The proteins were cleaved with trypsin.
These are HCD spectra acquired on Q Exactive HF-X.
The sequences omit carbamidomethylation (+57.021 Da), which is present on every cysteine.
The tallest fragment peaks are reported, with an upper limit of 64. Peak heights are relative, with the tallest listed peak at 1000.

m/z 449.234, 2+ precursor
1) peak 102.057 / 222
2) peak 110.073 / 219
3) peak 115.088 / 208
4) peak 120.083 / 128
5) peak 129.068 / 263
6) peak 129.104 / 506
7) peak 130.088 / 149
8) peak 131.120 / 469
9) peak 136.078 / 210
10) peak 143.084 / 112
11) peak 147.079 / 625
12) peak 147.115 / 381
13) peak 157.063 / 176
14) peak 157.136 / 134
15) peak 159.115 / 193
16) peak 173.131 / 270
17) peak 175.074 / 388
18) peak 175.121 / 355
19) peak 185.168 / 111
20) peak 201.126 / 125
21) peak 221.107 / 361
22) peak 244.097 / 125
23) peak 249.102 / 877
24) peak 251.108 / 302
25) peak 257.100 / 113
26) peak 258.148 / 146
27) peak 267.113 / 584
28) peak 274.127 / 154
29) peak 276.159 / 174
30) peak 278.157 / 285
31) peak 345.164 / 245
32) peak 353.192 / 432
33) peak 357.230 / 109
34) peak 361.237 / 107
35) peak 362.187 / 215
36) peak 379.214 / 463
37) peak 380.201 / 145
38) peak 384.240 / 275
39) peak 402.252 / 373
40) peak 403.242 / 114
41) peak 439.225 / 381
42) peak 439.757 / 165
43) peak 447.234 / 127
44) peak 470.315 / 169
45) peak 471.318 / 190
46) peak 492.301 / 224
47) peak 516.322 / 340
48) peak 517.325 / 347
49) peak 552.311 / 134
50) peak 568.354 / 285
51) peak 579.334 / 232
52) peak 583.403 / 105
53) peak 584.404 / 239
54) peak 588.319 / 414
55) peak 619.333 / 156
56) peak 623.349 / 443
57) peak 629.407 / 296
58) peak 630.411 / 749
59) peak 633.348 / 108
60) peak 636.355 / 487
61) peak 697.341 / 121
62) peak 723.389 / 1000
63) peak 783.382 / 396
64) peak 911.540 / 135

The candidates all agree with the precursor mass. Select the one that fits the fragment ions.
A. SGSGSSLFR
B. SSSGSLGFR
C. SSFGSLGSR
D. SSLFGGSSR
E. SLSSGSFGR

B fits best. Matches (b and y ions) = 1 for A, 7 for B, 4 for C, 4 for D and 3 for E.

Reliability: very strong
Fragment ions: 175.121: y1+ +R; 379.214: y3+ +GF; 492.301: y4+ +L; 579.334: y5+ +S; 636.355: y6+ +G; 723.389: y7+ +S; 175.074: b2+ +SS; 362.187: y3-NH3+; 619.333: y6-NH3+; 353.192: y7-H2O++; 157.063: b2-H2O+; 244.097: b3-H2O+; 147.079: a2+; 258.148: internal-GSL; 120.083: F immonium